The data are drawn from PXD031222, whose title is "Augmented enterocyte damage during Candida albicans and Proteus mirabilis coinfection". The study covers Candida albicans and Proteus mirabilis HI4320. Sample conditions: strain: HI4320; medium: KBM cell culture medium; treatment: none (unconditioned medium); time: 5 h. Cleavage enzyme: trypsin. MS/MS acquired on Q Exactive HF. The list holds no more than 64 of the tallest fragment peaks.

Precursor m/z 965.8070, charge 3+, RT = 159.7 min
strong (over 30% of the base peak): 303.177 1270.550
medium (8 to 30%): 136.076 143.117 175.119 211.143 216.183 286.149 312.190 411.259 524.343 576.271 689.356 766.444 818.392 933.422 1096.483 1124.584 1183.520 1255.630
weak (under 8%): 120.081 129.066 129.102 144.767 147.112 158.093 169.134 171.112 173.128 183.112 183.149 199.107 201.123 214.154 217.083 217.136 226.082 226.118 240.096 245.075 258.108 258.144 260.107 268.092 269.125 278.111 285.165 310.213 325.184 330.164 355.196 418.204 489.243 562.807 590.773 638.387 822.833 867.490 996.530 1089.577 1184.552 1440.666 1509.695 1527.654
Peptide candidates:
- TPIVLNQTEQMLSGISSYDELSADQR | 0.99
Mods: none
Chemical formula: C122H199N33O46S
Calculated mass: 2894.3968 Da
Matched intensity: 79%
Bonds covered: 22 of 25
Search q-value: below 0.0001
Source protein: Phosphate transporter (pitA, B4F021)
Location: 309-334
Taxon: Proteus mirabilis
Neutral mass: 2894.399 Da
Order not shown by the fragments: T1-P2, L12-S13, G14-I15
Fragment assignments:
y1: 175.119
y2: 303.177
y3: 418.204
y4: 489.243
y5: 576.271
y6: 689.356
y7: 818.392
y8: 933.422
y9: 1096.483
y10: 1183.520
y11: 1270.550
y13: 1440.666
b2: 199.107
b3: 312.190
b4: 411.259
b5: 524.343
b6: 638.387
b7: 766.444
b8: 867.490
b9: 996.530
b10: 1124.584
b11: 1255.630
y1-NH3: 158.093
y2-H2O: 285.165
y2-NH3: 286.149
a2: 171.112
int LS-CO: 173.128
int LS-H2O: 183.112
int PI-CO: 183.149
int LS: 201.123
int PI: 211.143
int DE-CO: 217.083
int EQ-H2O: 240.096
int DE: 245.075
int EQ: 258.108
int LSG: 258.144
int QM: 260.107
int PIV: 310.213
int ELS: 330.164
Imm-Y: 136.076